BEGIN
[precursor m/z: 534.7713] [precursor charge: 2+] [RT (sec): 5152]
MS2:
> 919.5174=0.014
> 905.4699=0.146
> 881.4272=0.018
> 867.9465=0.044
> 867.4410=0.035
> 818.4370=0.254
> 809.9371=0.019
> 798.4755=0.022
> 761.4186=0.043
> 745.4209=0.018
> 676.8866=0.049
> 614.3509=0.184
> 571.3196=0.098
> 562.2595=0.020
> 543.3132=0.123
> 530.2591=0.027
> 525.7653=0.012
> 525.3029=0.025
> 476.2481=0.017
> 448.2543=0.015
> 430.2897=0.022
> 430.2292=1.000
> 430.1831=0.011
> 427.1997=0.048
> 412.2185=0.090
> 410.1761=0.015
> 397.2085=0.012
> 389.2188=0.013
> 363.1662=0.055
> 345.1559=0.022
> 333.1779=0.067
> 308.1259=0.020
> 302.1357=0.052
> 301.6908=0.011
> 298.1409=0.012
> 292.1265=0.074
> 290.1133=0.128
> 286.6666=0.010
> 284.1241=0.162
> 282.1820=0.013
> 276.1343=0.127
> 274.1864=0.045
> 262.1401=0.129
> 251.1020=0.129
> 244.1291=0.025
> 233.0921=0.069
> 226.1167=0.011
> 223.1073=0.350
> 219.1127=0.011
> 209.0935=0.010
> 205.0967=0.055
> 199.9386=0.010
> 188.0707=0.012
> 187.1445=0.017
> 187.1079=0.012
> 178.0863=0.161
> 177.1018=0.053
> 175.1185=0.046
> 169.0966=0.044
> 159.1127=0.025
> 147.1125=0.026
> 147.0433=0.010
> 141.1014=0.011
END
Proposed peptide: YSGFALPADK
Chance of being right: 0.99
Elemental formula: C50H73N11O15
Calculated mass: 1067.5288 Da
Precursor mass error: -0.7 ppm
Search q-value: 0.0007
From protein: Electron transfer flavoprotein subunit beta (B9G79_00050, A0A1Z3N3K9)
Taxon: Bdellovibrio bacteriovorus
Order taken from the database: none
Explained peaks: internal PA-28 at 141.1014 | y1 at 147.1125 | internal PA at 169.0966 | internal GF-28 at 177.1018 | internal GF at 205.0967 | internal FA at 219.1127 | a2 at 223.1073 | b2-18 at 233.0921 | y2-18 at 244.1291 | b2 at 251.1020 | y2 at 262.1401 | internal GFA at 276.1343 | internal ALP at 282.1820 | internal PAD at 284.1241 | b3-18 at 290.1133 | internal SGF at 292.1265 | b3 at 308.1259 | y3 at 333.1779 | internal SGFA at 363.1662 | internal GFAL at 389.2188 | internal LPAD at 397.2085 | y4-18 at 412.2185 | y4 at 430.2292 | y5-18 at 525.3029 | precursor-18^2 at 525.7653 | y5 at 543.3132 | y6 at 614.3509 | y7 at 761.4186 | y8 at 818.4370 | y9 at 905.4699

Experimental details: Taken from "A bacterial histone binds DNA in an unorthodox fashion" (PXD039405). The sample: organism: Bdellovibrio bacteriovorus; material: cells; extract: whole cell extract; method: Q Exactive, HCD, 120 min gradient. Digestion enzyme: trypsin. The fragments were produced by HCD.